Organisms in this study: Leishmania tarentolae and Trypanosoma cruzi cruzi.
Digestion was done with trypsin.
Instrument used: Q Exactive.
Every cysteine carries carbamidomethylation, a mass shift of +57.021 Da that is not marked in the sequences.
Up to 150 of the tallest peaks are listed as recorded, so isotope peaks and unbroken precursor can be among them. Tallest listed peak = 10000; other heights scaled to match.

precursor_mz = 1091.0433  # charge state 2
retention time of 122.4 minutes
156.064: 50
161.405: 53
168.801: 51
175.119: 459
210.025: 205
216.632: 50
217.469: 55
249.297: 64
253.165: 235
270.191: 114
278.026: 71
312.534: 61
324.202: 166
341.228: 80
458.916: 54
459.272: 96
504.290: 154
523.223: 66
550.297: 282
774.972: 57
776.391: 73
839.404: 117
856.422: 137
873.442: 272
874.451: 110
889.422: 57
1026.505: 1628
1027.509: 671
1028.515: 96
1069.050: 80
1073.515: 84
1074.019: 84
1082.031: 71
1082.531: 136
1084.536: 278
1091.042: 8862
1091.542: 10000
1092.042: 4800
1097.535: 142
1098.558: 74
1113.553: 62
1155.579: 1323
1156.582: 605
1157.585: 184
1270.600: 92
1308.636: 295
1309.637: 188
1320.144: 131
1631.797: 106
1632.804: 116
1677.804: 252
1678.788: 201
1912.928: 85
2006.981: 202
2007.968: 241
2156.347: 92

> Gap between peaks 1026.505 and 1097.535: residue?
The residue mass of alanine (A) is 71.037, which matches the gap of 71.030.

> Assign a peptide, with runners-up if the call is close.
{"LRAYPFYDAPNPPEFVER": "very strong"}

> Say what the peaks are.
y1	175.119
y4	550.297
y6	776.391
y7	873.442
y9	1084.536
y10	1155.579
y11	1270.600
y14	1677.804
y14 2+	839.404
b2	270.191
b3	341.228
b4	504.290
b8	1026.505
b9	1097.535
b11	1308.636
b14	1631.797
b17	2006.981
y7-NH3	856.422
b2-NH3	253.165
b3-NH3	324.202
p-H2O 2+	1082.031
p-NH3 2+	1082.531
p 2+	1091.042
y7 13C	874.451
b8 13C	1027.509
b8 13C2	1028.515
p 2+ 13C	1091.542
p 2+ 13C2	1092.042
y10 13C	1156.582
y10 13C2	1157.585
b11 13C	1309.637
b14 13C	1632.804
b17 13C	2007.968

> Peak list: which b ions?
b2, b3, b4, b8, b9, b11, b14 and b17.

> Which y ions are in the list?
y1, y4, y6, y7, y9, y10, y11 and y14.

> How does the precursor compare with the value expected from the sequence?
Theoretical m/z 1091.0418; mass error +1.4 ppm.